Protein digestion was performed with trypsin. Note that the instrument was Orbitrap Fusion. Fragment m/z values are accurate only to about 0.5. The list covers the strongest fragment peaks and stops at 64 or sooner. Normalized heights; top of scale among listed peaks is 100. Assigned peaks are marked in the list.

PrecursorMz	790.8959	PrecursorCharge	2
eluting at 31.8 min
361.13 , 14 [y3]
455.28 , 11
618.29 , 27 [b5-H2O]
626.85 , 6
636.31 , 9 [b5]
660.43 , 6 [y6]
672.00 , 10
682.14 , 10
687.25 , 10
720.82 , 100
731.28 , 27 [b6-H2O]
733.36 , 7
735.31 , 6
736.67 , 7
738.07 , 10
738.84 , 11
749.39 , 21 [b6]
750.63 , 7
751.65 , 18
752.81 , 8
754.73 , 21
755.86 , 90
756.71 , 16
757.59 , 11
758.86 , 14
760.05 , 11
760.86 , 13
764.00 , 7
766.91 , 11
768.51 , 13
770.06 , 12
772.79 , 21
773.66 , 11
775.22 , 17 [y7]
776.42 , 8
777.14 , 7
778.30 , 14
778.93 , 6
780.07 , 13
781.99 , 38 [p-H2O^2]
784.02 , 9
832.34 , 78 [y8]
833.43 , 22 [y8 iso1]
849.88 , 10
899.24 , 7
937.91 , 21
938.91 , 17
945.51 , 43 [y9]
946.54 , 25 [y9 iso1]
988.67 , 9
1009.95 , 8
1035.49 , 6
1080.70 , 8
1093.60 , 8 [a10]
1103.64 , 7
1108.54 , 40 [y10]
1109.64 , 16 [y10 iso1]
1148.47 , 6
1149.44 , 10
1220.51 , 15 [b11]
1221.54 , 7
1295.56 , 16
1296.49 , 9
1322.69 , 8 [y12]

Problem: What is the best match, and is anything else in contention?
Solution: EETLYIGDSLVDAR (very strong)

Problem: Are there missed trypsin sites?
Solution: No, none.

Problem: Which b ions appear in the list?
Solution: b5, b6 and b11.